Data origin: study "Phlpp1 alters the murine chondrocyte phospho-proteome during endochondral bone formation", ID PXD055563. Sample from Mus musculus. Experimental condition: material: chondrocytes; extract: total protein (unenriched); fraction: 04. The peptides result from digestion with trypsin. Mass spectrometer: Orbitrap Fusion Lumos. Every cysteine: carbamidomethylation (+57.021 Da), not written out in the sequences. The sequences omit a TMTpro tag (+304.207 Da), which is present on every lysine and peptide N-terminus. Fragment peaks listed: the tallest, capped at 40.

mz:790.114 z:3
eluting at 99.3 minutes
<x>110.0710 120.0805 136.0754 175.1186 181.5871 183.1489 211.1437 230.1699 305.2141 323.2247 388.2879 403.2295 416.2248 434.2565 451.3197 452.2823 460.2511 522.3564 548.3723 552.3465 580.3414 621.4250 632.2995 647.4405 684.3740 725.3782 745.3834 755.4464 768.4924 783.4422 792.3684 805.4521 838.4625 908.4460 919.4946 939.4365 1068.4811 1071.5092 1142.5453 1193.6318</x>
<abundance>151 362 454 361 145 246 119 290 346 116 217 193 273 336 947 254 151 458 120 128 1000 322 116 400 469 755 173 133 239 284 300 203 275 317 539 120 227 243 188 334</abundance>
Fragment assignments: 120.0805 (Imm-F), 305.2141 (whole tag), 451.3197 (y1), 452.2823 (b1), 522.3564 (y2), 552.3465 (a2), 580.3414 (b2), 621.4250 (y3), 768.4924 (y4), 805.4521 (b4), 919.4946 (b5)
Match: FQPQNPLSGAQQFVAK, probability 99%
Mods: only the fixed ones | Calculated monoisotopic mass: 2367.3196 Da | Bond coverage: 8 of 15 | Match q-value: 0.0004 | From protein: Transcriptional adapter 1 (Tada1, Q99LM9) | Position in protein: 113-128 | Species: Mus musculus | Neutral mass: 2367.320 Da
Likely also present: EYQLNDSAAYYLNDLDR (3+, m/z 789.72): 175.1186 (y1), 403.2295 (y3), 632.2995 (y5), 725.3782 (b3), 745.3834 (y6), 838.4625 (b4), 908.4460 (y7), 1071.5092 (y8), 1142.5453 (y9)